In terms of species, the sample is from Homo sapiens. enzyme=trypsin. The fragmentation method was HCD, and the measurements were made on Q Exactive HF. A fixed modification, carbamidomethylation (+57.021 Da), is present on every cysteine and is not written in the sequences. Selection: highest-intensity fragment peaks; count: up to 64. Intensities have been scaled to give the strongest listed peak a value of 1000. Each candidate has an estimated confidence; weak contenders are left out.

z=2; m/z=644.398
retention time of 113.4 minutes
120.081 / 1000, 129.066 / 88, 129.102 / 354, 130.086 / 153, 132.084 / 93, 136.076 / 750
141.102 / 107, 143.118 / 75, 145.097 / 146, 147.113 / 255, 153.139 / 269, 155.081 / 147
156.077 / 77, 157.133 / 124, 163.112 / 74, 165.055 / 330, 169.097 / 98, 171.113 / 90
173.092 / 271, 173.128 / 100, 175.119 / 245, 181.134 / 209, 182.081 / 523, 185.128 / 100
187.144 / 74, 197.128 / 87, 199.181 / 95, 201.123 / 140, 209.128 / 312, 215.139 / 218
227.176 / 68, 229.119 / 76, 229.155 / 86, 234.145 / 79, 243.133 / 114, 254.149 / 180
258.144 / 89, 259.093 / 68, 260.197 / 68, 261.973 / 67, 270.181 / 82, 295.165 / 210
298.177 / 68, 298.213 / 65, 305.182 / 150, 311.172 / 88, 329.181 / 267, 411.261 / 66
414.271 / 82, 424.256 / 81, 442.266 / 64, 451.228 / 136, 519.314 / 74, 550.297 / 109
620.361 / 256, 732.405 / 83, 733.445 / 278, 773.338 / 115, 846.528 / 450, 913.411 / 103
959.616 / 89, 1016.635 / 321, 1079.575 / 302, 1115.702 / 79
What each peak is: y1 (147.11); y2 (234.15); y3 (305.18); y5 (519.31); y6 (620.36); y7 (733.45); y8 (846.53); y9 (959.62); y10 (1016.64); y11 (1115.70); b2 (173.09); b4 (329.18); b5 (442.27); y1-H2O (129.10); y1-NH3 (130.09); b2-H2O (155.08); b3-H2O (254.15); b4-H2O (311.17); b5-H2O (424.26); a2 (145.10); a5 (414.27); internal TVG (258.14); internal VGI (270.18)
Peptide call: ATVGILITTIASK
Assignment confidence: 99%
Close rivals: none in contention
Modifications: none | Molecular formula: C58H106N14O18 | Monoisotopic mass: 1286.7810 Da | Explained intensity: 36% | Protein match: Transportin-1 (TNPO1, Q92973) | Residues: 116-128 | Species: Homo sapiens | Residues whose order the peaks leave open: A1-T2, T9-I10